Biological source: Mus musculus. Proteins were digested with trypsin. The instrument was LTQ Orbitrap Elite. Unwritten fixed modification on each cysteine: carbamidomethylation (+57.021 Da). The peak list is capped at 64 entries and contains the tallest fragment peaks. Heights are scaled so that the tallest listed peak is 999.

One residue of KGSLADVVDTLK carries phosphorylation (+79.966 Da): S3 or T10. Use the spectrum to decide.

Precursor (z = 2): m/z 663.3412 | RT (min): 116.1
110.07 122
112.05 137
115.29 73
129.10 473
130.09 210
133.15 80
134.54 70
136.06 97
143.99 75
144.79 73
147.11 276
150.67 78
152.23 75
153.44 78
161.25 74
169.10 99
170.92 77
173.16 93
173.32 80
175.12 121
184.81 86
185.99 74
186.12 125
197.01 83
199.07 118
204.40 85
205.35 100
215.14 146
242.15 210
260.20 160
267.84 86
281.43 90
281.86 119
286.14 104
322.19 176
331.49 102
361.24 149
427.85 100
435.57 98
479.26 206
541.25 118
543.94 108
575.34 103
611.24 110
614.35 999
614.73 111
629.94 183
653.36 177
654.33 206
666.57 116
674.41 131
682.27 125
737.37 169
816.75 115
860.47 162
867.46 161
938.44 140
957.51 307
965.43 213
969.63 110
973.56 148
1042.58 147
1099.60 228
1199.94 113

Placement on S3 fits y3 at 361.24, y8 at 860.47 and b9 at 965.43; placement on T10 does not. KGS[Phospho]LADVVDTLK, modified at S3.

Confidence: 99%
Interpreted peaks:
- y1-H2O, 129.10
- y1-NH3, 130.09
- y1, 147.11
- b2-NH3, 169.10
- b2, 186.12
- y2, 260.20
- int ADV, 286.14
- y3, 361.24
- y5, 575.34
- parent-H3PO4++, 614.35
- b7-H3PO4, 653.36
- parent-H2O++, 654.33
- y6, 674.41
- y8, 860.47
- b9-H3PO4, 867.46
- b9, 965.43
- y9, 973.56
- y10-H3PO4, 1042.58
- y11-H3PO4, 1099.60